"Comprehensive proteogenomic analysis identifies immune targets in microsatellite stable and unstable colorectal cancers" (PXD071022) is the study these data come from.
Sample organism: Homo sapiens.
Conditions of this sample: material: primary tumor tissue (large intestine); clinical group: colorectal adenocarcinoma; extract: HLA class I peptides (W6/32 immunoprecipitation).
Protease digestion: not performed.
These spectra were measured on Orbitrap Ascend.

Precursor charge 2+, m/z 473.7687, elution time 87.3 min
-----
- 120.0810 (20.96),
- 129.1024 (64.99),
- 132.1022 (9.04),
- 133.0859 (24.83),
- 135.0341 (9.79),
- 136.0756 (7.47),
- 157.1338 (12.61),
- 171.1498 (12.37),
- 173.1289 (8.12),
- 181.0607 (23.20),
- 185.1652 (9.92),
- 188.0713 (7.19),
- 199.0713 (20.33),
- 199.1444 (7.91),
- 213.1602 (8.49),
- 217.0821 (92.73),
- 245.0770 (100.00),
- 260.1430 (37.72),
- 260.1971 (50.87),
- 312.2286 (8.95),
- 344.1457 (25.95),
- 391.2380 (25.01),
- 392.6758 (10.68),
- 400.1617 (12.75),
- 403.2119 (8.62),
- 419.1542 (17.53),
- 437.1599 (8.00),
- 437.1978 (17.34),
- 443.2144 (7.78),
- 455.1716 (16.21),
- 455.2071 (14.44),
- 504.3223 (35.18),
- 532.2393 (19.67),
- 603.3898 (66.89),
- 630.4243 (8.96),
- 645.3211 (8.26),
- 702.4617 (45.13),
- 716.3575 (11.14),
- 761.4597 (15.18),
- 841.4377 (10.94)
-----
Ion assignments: 132.1022 (y1 +I) | 260.1971 (y2 +K) | 391.2380 (y3 +M) | 504.3223 (y4 +L) | 603.3898 (y5 +V) | 702.4617 (y6 +V) | 245.0770 (b2 +DE) | 344.1457 (b3 +V) | 443.2144 (b4 +V) | 217.0821 (a2) | 171.1498 (VV-CO internal) | 185.1652 (VL-CO internal) | 199.1444 (VV internal) | 213.1602 (VL internal) | 260.1430 (MK internal) | 312.2286 (VVL internal)
Ranked matches: {"DEVVLMKI": 0.99}
Elemental formula: C42H75N9O13S
Calculated mass: 945.5205 Da
Intensity explained: 59%
Precursor neutral mass: 945.523 Da